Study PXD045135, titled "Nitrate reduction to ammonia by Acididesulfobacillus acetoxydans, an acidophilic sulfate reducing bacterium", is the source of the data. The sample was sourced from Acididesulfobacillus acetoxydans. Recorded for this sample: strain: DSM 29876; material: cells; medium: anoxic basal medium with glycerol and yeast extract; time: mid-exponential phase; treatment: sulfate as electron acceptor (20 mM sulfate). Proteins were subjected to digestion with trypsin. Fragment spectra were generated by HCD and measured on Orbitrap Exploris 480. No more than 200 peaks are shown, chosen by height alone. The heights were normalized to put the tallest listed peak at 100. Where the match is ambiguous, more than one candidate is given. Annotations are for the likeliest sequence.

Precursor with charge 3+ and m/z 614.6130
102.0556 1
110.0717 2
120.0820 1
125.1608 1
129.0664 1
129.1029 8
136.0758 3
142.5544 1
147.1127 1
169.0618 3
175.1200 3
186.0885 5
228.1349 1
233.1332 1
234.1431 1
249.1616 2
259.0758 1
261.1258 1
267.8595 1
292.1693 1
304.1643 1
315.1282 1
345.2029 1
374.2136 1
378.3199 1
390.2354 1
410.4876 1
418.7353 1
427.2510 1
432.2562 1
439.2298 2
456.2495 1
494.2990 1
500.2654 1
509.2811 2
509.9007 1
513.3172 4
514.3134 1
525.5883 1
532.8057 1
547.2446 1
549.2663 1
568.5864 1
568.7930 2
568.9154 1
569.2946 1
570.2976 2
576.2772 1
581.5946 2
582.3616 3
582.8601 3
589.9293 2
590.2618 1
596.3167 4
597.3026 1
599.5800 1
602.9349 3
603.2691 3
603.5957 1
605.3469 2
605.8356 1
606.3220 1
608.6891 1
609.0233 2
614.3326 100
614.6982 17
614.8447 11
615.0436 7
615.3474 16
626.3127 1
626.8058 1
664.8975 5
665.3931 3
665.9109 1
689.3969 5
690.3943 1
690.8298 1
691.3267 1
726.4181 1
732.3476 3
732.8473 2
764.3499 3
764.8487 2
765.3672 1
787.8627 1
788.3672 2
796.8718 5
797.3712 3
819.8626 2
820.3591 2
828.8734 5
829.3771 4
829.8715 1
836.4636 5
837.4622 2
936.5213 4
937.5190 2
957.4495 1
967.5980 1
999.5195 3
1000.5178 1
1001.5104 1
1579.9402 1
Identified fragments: Imm-E at 102.0556, Imm-H at 110.0717, Imm-F at 120.0820, Imm-Y at 136.0758, b2-17 at 169.0618, y1 at 175.1200, b2 at 186.0885, y2 at 304.1643, b3 at 315.1282, y6^2+ at 345.2029, y7^2+ at 418.7353, y3 at 432.2562, y8^2+ at 500.2654, y12^3+ at 509.9007, y9^2+ at 568.7930, y9^2+ isotope at 569.2946, y10^2+ at 626.3127, y6 at 689.3969, y6 isotope at 690.3943, y11^2+ at 690.8298, y11^2+ isotope at 691.3267, y12-64^2+ at 732.3476, y12-64^2+ isotope at 732.8473, y12^2+ at 764.3499, y12^2+ isotope at 764.8487, y13-64^2+ at 796.8718, y13-64^2+ isotope at 797.3712, y13-18^2+ at 819.8626, y13-18^2+ isotope at 820.3591, y13^2+ at 828.8734, y13^2+ isotope at 829.3771, y13^2+ 2nd isotope at 829.8715, y7 at 836.4636, y7 isotope at 837.4622, y8 at 999.5195, y8 isotope at 1000.5178
Potential peptides:
- GQEM[Oxidation]EDHYFGSLKER (confidence 99%)
Elemental formula: C78H116N22O28S
Mass error: +6.6 ppm
Share of listed intensity explained: 24%
Backbone bonds with an ion: 11 of 14
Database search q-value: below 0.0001
Source protein: Glutamate-ammonia ligase (DEACI_1898, A0A8S0WND1)
Taxon: Acididesulfobacillus acetoxydans
Neutral mass: 1840.817 Da
Order not shown by the fragments: G1-Q2, G10-L12